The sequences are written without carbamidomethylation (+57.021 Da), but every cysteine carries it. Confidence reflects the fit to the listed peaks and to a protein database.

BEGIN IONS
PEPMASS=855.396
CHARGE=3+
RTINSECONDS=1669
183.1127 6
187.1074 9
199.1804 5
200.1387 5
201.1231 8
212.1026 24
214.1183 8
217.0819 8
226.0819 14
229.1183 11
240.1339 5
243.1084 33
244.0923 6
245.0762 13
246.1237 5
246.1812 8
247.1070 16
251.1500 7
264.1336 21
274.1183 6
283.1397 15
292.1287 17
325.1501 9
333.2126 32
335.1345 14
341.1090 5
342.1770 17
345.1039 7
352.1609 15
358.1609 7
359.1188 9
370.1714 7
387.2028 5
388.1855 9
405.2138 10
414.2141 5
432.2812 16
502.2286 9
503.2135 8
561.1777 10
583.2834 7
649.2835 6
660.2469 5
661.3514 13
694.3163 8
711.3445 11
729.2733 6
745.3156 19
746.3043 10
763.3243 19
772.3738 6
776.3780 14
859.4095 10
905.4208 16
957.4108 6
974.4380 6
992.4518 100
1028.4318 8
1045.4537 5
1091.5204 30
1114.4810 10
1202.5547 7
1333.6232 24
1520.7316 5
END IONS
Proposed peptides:
- QYLDENPNASVNQVSEDNDVSVK, 99%
Molecular formula: C106H166N30O44
Intensity explained: 79%
Bond coverage: 14 of 22
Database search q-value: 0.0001
Observed mass: 2563.166 Da
Order not fixed by the main ion series: Q1-Y2, D4-E5, P7-A9, S10-V11, N12-Q13, N18-D19, V22-K23
Peak identities: y9+ 992.4518, internal NQ 243.1084, y3+ 333.2126, y10+ 1091.5204, internal NP 212.1026, y12+ 1333.6232, a2+ 264.1336, b6+ 763.3243, b6-H2O+ 745.3156, internal VNQ 342.1770, b2+ 292.1287, y8+ 905.4208, y4+ 432.2812, internal PNA 283.1397, y7+ 776.3780, internal EN-H2O 226.0819, y6+ 661.3514, internal DE 245.0762, internal LD 229.1183, b3+ 405.2138, b10-H2O+ 1114.4810, b6-NH3+ 746.3043, internal SV 187.1074, internal DEN 359.1188, b4-H2O+ 502.2286, b3-NH3+ 388.1855, b9-NH3+ 1028.4318, internal LD-CO 201.1231, internal VN 214.1183, internal SE 217.0819, y2+ 246.1812, b4-NH3+ 503.2135, internal DND 345.1039, y11-NH3+ 1202.5547, internal LDE 358.1609, internal PNAS 370.1714, internal PNASVN 583.2834, b2-H2O+ 274.1183, internal EN 244.0923, b5+ 649.2835, internal DEN-H2O 341.1090, b9+ 1045.4537, b3-H2O+ 387.2028

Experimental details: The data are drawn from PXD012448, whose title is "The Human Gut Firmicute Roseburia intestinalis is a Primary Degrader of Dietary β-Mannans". The specimen is from Roseburia intestinalis L1-82. Experimental condition: strain: L1-82; genome: PRJNA30005; medium: YCFA with 0.5% glucose; time: mid-exponential phase. Proteolysis was carried out with trypsin. Fragment spectra were generated by HCD and measured on Q Exactive.